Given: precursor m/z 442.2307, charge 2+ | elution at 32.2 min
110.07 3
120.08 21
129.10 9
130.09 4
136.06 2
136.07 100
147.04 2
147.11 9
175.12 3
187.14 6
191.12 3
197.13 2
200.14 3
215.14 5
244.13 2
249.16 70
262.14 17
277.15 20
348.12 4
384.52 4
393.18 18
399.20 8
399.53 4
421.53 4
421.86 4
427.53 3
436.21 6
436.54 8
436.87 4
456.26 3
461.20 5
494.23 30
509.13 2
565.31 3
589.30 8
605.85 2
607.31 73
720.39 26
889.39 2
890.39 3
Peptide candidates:
1) YLLTMDK - firm, 99%
PTMs: none | Formula: C40H66N8O12S | Calculated monoisotopic mass: 882.4521 Da | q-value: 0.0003 | Protein: SUMO-activating enzyme subunit 2 (UBA2, Q9UBT2) | Protein positions: 265-271 | Taxon: Homo sapiens | Stretches of unproven order: none
Peak annotations: y1-H2O = 129.10 | y1-NH3 = 130.09 | imm(Y) = 136.07 | y1 = 147.11 | internal LT-CO = 187.14 | internal LT-H2O = 197.13 | internal LT = 215.14 | y2-H2O = 244.13 | a2 = 249.16 | y2 = 262.14 | b2 = 277.15 | internal TMD = 348.12 | y3 = 393.18 | internal LTMD = 461.20 | y4 = 494.23 | y5-H2O = 589.30 | y5 = 607.31 | y6 = 720.39

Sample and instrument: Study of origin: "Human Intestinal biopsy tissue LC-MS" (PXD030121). The sample was sourced from Homo sapiens. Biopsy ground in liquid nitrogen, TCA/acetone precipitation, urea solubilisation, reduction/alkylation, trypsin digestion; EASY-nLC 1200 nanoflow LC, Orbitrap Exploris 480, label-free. Experimental condition: material: colon biopsy tissue; clinical group: severe ulcerative colitis; treatment: none (no infliximab history). Digestion was done with trypsin. The measurements used Orbitrap Exploris 480 as the mass spectrometer and HCD for fragmentation.